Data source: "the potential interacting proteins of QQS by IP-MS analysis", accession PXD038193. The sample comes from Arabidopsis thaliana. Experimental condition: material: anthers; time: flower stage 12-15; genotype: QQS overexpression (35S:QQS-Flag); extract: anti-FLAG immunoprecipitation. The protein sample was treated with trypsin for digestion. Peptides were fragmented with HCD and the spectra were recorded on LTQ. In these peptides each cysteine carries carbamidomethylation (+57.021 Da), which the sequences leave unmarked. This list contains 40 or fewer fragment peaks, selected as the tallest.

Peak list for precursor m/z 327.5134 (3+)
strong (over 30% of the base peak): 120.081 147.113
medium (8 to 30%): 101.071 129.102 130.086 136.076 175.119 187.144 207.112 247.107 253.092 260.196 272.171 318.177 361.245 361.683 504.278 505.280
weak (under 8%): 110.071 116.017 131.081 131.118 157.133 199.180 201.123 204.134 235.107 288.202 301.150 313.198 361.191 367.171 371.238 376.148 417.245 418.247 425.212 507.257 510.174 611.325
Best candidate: GALQGHELR
Est. probability: 90%
Formula: C41H69N15O13; Monoisotopic mass: 979.5199 Da; Error: -1.6 ppm; Share of listed intensity explained: 14%; Backbone bonds with an ion: 4 of 8; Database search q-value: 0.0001; Neutral mass: 979.518 Da; Residues the ladder does not order: G1-Q4, G5-H6
Marked peaks:
* 175.119 = y1
* 101.071 = a2
* 361.683 = y6-NH3++
* 417.245 = y3
* 110.071 = H immonium
* 611.325 = y5
* 288.202 = y2
* 361.191 = y6-H2O++